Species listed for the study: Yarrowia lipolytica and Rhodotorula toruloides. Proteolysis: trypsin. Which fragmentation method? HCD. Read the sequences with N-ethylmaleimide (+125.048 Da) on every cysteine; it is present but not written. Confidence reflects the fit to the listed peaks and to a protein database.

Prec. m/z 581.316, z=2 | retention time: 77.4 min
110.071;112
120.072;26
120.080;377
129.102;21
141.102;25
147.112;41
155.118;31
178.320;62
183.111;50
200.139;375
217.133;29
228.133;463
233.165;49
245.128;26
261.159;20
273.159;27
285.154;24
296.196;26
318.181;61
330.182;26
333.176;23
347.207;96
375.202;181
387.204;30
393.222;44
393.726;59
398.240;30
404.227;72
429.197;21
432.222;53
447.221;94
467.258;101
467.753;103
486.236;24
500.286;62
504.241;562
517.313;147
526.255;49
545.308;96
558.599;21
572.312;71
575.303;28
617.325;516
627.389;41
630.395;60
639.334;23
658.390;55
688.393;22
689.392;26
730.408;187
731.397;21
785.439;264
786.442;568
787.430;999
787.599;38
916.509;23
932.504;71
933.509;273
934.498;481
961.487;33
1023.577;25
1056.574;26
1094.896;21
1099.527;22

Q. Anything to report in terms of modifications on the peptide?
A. No.

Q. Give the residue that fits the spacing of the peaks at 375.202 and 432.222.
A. gap=57.020; residue=glycine (G); residue mass=57.021

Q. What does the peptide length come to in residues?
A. It has 13 residues.

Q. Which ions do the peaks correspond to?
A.
y9	787.430
y6	504.241
y7	617.325
y10	934.498
b3	228.133
immonium F	120.080
a3	200.139
y8	730.408
b4	375.202
a6	517.313
y10^2+	467.753
b6	545.308
a4	347.207
y5	447.221
a5	404.227
precursor-18^2+	572.312
internal-GLF	318.181
a7	630.395
b7	658.390
b5	432.222
internal-LF-28	233.165
y1	147.112
internal-LGGG	285.154
y3	333.176
y1-18	129.102
internal-LF	261.159

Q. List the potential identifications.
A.
1. GGLFGLLGGGGEK	very strong

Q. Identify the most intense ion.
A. The peak at m/z 787.430 belongs to y9, i.e. the last 9 residues (GLLGGGGEK), charge 1+.

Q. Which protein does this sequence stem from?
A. Proteophosphoglycan ppg4 (AAT19DRAFT_12934, A0A2T0AD27, Rhodotorula toruloides), residues 358 to 370; number of other genes with the same peptide: 1.